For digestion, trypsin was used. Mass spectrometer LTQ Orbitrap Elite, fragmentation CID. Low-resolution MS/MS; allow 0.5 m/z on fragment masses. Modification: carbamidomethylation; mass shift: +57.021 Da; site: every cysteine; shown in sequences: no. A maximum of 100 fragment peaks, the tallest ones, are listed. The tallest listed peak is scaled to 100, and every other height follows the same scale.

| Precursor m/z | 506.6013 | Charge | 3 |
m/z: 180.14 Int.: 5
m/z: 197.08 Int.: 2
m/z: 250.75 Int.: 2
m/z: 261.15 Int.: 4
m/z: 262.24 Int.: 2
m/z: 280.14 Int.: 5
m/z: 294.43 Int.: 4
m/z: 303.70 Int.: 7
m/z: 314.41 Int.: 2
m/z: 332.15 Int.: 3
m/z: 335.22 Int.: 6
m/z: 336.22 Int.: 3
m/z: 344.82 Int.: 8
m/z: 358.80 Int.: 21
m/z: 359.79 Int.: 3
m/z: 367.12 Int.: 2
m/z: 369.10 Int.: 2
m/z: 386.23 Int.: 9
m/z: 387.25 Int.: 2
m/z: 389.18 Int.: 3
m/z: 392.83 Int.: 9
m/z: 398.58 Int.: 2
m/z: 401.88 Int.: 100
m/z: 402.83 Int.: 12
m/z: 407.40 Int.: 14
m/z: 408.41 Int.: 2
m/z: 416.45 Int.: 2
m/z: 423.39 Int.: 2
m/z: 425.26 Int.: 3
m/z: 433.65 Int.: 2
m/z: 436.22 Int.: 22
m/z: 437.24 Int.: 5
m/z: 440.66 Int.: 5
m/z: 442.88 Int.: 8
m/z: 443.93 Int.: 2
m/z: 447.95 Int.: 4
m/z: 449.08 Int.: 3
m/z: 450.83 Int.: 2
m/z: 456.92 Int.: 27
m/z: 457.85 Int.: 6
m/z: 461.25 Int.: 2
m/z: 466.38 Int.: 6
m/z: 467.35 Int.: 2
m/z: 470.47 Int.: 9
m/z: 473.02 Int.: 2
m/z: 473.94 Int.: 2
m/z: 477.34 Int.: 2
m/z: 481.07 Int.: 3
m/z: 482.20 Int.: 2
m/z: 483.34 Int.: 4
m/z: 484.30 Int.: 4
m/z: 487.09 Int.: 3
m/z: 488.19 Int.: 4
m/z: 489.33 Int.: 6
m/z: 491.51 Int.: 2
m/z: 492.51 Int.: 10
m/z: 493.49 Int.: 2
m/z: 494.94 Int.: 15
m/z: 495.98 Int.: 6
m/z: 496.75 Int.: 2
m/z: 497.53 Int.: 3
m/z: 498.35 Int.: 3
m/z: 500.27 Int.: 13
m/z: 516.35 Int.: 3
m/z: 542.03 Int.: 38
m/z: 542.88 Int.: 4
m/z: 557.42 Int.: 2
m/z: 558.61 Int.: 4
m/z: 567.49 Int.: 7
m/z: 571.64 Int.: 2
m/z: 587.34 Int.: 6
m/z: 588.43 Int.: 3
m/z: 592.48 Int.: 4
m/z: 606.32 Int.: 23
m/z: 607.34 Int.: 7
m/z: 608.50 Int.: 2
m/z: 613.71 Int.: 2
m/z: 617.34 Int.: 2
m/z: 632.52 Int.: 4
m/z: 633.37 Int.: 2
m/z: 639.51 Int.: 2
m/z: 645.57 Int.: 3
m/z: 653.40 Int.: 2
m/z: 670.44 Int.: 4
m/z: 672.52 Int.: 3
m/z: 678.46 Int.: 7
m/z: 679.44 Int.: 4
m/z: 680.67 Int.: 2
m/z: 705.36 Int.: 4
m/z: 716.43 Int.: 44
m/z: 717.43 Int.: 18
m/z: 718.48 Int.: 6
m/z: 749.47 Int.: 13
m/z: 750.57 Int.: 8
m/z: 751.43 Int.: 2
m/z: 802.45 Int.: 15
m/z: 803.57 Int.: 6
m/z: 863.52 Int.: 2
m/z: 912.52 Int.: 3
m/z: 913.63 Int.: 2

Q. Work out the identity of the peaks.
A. 335.22 -> y2, 436.22 -> y3, 606.32 -> y4, 705.36 -> y5, 802.45 -> y6, 401.88 -> y6^2, 516.35 -> b4, 587.34 -> b5, 716.43 -> b6, 358.80 -> b6^2, 407.40 -> b7^2, 912.52 -> b8, 456.92 -> b8^2, 542.03 -> b9^2, 392.83 -> y6-H2O^2, 386.23 -> b3-NH3, 387.25 -> b3-NH3 iso1, 437.24 -> y3 iso1, 607.34 -> y4 iso1, 717.43 -> b6 iso1, 803.57 -> y6 iso1, 913.63 -> b8 iso1

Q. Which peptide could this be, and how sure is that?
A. VRM[Oxidation]LAEPVK[Acetyl]TCR
Estimated probability: 99%

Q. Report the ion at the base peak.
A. At m/z 401.88 the ion is y6^2, which denotes the last 6 residues (PVKTCR), charge 2+.

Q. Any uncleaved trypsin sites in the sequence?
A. After R2; 1 in total.

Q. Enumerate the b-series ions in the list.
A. b4, b5, b6, b7, b8 and b9.

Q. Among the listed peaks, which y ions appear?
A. y2, y3, y4, y5 and y6.